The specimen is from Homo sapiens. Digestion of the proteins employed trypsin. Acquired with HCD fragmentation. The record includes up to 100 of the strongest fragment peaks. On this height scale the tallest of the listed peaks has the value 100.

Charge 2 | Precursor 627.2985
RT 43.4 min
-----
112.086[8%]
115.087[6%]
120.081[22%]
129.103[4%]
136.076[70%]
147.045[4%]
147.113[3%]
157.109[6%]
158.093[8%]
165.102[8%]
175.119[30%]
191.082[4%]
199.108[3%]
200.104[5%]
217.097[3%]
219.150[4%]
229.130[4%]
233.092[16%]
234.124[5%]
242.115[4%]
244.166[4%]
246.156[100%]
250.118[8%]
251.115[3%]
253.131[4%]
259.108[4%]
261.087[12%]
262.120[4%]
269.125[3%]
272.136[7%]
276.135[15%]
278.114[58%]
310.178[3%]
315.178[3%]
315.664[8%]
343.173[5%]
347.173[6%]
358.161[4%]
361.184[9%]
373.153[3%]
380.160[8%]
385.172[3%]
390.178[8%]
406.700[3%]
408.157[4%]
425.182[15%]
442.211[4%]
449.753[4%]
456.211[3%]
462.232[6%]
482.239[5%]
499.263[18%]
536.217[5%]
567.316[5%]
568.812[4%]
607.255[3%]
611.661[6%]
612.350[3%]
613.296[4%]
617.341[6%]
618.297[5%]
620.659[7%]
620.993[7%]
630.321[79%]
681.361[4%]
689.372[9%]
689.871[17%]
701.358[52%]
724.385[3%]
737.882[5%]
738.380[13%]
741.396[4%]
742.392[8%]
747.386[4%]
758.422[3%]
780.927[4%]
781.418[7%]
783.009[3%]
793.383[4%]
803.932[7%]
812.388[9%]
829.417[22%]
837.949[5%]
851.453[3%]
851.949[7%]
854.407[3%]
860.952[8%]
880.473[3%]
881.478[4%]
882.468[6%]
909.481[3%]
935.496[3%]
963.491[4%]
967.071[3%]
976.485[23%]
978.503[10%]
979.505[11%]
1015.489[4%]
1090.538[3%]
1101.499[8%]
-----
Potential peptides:
- YNFQAPATN[Deamidated]AR (confidence 99%)
PTMs: deamidation on N9
Mass error: -1.0 ppm
Matched intensity: 64%
Bonds covered: 9 of 10
Protein's organism: Homo sapiens
Neutral mass: 1252.582 Da
Identified fragments: 175.119 is y1 +R, 246.156 is y2 +A, 361.184 is y3 +N[Deamidated], 462.232 is y4 +T, 630.321 is y6 +PA, 315.664 is y6 2+, 701.358 is y7 +A, 829.417 is y8 +Q, 976.485 is y9 +F, 1090.538 is y10 +N, 278.114 is b2 +YN, 425.182 is b3 +F, 157.109 is y1-H2O, 158.093 is y1-NH3, 229.130 is y2-NH3, 343.173 is y3-H2O, 613.296 is y6-NH3, 812.388 is y8-NH3, 406.700 is y8-NH3 2+, 261.087 is b2-NH3, 408.157 is b3-NH3, 536.217 is b4-NH3, 607.255 is b5-NH3, 250.118 is a2, 618.297 is precursor-H2O 2+, 200.104 is int QA, 234.124 is int NF-CO, 262.120 is int NF, 276.135 is int FQ, 347.173 is int FQA, 385.172 is int PATN[Deamidated], 390.178 is int NFQ, 456.211 is int PATN[Deamidated]A, 112.086 is imm(R-NH3), 120.081 is imm(F), 136.076 is imm(Y)